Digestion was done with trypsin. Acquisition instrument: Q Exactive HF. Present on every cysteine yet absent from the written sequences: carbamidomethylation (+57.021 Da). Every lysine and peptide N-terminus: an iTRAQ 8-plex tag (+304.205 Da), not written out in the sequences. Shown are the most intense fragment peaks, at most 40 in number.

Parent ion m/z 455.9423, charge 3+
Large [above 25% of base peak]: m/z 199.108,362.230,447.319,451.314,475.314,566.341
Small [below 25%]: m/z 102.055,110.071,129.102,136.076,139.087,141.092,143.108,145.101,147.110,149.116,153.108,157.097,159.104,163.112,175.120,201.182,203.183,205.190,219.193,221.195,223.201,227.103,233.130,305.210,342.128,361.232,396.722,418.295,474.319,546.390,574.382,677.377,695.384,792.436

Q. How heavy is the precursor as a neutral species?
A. Computed: 1364.805 Da. Method: (m/z − 1.00728) × 3.

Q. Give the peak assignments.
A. 362.230 -> b1, 475.314 -> b2, 447.319 -> a2, 199.108 -> PE-CO internal, 451.314 -> y1, 566.341 -> y2, 695.384 -> y3, 574.382 -> b3, 227.103 -> PE internal, 305.210 -> tag ion, 396.722 -> y4 2+, 546.390 -> a3, 342.128 -> PED internal, 792.436 -> y4, 677.377 -> y3-H2O, 102.055 -> E immonium

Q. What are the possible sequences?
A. {"GLVPEDK": "99%"}

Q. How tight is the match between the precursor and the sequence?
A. Compared with the calculated m/z (455.9448), the error amounts to -5.4 ppm.

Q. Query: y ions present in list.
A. y1, y2, y3 and y4.

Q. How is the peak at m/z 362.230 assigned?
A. Identity of m/z 362.230: b1 - the first residue (G), charge 1+.

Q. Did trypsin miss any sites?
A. None present.